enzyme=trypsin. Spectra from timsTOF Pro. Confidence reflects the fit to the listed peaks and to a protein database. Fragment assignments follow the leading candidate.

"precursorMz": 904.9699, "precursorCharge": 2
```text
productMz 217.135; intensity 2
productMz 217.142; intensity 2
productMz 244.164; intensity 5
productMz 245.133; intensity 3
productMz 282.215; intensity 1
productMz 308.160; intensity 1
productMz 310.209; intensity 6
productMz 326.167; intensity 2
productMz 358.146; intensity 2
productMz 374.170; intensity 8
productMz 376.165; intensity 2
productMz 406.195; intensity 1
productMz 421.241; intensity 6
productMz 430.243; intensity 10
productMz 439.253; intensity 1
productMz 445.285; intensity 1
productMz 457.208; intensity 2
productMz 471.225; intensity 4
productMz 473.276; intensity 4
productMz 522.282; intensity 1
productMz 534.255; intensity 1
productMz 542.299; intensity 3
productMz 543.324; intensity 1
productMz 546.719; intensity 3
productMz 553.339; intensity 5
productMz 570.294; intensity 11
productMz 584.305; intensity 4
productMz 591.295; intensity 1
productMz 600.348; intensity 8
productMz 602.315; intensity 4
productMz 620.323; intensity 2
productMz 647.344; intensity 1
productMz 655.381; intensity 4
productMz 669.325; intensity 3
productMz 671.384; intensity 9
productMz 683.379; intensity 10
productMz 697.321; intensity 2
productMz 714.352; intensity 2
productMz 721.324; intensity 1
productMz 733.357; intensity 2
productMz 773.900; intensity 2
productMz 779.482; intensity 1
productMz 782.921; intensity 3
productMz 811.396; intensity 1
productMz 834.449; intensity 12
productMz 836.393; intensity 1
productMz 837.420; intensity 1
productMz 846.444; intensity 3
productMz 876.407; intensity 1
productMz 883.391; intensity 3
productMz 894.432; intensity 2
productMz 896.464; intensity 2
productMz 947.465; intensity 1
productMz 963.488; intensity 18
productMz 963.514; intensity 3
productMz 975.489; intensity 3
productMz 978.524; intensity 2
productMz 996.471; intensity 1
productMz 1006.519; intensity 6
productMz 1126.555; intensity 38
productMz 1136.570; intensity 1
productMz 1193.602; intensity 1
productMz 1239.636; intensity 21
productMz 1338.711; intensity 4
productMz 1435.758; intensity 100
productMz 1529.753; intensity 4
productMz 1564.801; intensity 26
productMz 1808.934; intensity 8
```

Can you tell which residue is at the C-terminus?
Lysine, i.e. K.

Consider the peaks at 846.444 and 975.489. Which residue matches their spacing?
Measured gap 129.045 versus residue mass 129.043: a match to glutamate (E).

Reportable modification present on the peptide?
Nope.

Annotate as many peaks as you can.
y2 +PK 244.164
y3 +W 430.243
y4 +I 543.324
y5 +G 600.348
y6 +A 671.384
y7 +Y 834.449
y8 +E 963.488
y9 +Y 1126.555
y10 +I 1239.636
y10++ 620.323
y11 +V 1338.711
y12 +P 1435.758
y13 +E 1564.801
b2 +LM 245.133
b3 +E 374.170
b4 +P 471.225
b5 +V 570.294
b6 +I 683.379
b7 +Y 846.444
b8 +E 975.489
y13-H2O++ 773.900
a2 217.135
a5 542.299
a6 655.381
precursor 1808.934
int IYE 406.195
int EPVI 439.253
int MEPV 457.208
int PVIY 473.276
int PVIYE 602.315

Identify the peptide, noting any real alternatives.
* LMEPVIYEYAGIWPK - 0.99